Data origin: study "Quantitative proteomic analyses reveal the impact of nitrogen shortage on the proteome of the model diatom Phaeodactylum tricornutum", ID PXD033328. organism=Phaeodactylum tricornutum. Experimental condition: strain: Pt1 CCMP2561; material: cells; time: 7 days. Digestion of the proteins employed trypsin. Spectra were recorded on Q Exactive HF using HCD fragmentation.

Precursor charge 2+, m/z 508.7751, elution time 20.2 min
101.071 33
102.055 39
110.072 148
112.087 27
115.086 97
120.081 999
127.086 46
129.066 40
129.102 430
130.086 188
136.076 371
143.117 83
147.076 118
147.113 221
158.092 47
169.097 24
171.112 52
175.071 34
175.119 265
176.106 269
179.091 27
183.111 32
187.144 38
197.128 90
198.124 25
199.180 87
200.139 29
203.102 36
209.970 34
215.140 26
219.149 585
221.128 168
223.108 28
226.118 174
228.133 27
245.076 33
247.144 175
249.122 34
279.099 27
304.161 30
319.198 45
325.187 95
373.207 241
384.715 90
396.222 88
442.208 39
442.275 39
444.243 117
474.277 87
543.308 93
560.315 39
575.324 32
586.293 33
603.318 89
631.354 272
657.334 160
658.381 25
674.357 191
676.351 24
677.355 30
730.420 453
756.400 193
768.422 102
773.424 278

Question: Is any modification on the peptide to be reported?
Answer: No, none to report.

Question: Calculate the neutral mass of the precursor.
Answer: 1015.536 Da = 2 × (m/z − 1.00728).

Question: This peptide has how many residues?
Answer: It contains 9 residues.

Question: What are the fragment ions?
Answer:
y1 +K: 147.113
y3 +PE: 373.207
y4 +A: 444.243
y5 +V: 543.308
y7 +PQ: 768.422
y7++: 384.715
b2 +FT: 249.122
y1-H2O: 129.102
y1-NH3: 130.086
a2: 221.128
int(PQV): 325.187
int(PQVA): 396.222
immonium Q: 101.071
immonium E: 102.055
immonium F: 120.081

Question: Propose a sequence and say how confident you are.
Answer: FTPQVAPEK
Match confidence: 0.99